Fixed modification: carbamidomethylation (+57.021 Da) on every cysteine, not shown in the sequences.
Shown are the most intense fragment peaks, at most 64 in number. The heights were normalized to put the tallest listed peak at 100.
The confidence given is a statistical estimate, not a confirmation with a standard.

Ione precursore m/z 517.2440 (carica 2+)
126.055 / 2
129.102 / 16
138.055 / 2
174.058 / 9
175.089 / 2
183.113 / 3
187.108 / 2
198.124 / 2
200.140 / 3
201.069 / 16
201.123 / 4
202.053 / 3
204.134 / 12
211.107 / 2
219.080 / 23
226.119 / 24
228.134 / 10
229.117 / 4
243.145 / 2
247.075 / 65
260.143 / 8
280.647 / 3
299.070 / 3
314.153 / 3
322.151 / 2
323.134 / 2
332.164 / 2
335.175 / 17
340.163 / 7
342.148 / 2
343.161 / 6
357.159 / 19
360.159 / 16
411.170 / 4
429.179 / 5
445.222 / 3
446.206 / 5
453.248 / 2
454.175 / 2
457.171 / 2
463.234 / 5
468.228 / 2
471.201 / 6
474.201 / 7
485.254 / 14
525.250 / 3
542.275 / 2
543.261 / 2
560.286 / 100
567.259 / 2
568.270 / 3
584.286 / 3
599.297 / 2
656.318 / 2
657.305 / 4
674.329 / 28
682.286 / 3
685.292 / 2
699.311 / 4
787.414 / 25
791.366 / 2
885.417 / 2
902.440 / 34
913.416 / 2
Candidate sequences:
- MDLNPQMKG (99%)
Modified residues: none; Calculated monoisotopic mass: 1032.4732 Da; Intensity explained: 82%; Neutral mass: 1032.473 Da
Peaks accounted for:
ion	m/z
y2-NH3	187.108
internal PQ-CO	198.124
internal LN-CO	200.140
internal DL-CO	201.123
y2	204.134
a2	219.080
internal PQ	226.119
internal LN	228.134
internal DL	229.117
b2	247.075
internal MK	260.143
y5++	280.647
a3	332.164
y3	335.175
internal NPQ	340.163
b3-H2O	342.148
internal DLN	343.161
internal PQM	357.159
b3	360.159
y4-H2O	445.222
y4-NH3	446.206
internal LNPQ	453.248
b4-NH3	457.171
y4	463.234
internal NPQM	471.201
b4	474.201
internal PQMK	485.254
y5-NH3	543.261
y5	560.286
y6-NH3	657.305
y6	674.329
b6-NH3	682.286
b6	699.311
y7	787.414
y8-NH3	885.417
y8	902.440

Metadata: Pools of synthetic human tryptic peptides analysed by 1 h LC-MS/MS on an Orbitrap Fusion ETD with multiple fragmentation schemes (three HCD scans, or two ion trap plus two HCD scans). The sample: run type: standard. Peptides were fragmented with HCD. Origin: chemical peptide synthesis.